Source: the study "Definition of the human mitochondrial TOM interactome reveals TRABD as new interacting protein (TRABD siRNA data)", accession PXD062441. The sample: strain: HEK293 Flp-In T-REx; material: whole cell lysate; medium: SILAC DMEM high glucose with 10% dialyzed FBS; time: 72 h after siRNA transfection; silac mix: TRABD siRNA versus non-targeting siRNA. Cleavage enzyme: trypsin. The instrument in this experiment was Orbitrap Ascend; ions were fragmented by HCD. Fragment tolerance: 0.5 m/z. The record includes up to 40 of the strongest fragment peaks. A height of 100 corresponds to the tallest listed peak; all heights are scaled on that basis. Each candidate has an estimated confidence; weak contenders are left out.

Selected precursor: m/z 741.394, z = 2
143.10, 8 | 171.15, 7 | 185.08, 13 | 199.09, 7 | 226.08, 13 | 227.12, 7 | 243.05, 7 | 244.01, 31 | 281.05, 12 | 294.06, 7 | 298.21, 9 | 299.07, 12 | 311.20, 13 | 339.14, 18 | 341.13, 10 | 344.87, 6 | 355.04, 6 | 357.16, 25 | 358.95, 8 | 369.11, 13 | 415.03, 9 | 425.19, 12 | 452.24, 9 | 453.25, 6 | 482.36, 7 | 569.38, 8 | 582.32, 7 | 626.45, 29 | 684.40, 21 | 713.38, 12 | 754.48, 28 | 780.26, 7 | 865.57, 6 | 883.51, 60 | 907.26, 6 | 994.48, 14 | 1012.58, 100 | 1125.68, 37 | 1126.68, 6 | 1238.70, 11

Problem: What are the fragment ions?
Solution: 185.08 y1 | 226.08 b2-H2O | 244.01 b2 | 298.21 y2 | 339.14 b3-H2O | 357.16 b3 | 369.11 y3 | 452.24 b4-H2O | 482.36 y4 | 569.38 y5 | 582.32 b5-NH3 | 626.45 y6 | 754.48 y7 | 865.57 y8-H2O | 883.51 y8 | 994.48 y9-H2O | 1012.58 y9 | 1125.68 y10 | 1126.68 y10 iso1 | 1238.70 y11

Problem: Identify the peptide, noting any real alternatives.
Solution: ENLLEEQGSIALR[+10.0083]
Conf.: 99%

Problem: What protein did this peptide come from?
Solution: Spectrin alpha chain, non-erythrocytic 1 (SPTAN1, Q13813), residues 1033 to 1045.

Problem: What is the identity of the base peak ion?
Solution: m/z 1012.58 is identified as y9, representing the last 9 residues (EEQGSIALR), charge 1+.